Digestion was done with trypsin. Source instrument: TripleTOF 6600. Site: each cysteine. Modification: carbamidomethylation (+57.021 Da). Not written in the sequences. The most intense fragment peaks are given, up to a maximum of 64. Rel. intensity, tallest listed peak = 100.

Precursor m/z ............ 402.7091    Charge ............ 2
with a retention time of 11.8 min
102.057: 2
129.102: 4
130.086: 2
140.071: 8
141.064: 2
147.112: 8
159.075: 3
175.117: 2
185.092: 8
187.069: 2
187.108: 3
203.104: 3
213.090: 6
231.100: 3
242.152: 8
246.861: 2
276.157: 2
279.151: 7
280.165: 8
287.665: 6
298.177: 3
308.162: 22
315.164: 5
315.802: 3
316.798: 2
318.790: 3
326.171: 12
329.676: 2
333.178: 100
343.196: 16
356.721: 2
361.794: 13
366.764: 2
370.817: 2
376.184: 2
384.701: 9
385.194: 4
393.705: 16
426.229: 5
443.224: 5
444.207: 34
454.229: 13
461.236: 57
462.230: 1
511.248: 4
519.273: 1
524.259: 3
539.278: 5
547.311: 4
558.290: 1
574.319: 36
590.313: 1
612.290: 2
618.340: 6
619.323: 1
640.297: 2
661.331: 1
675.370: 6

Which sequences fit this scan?
ETLQGEK
Probability: 0.99

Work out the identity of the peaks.
y3: 333.178
y4: 461.236
y5: 574.319
y4-NH3: 444.207
TLQ internal: 343.196
parent-H2O^2: 393.705
b4-H2O: 454.229
b3-H2O: 326.171
y1: 147.112
LQ internal: 242.152
y5-NH3^2: 279.151
y6: 675.370
b2-H2O: 213.090
y5^2: 287.665
y4-H2O: 443.224
y3-H2O: 315.164
b5-H2O: 511.248
y1-H2O: 129.102
b2: 231.100
a2: 203.104
y2: 276.157
b6-H2O: 640.297
y6-NH3^2: 329.676
y1-NH3: 130.086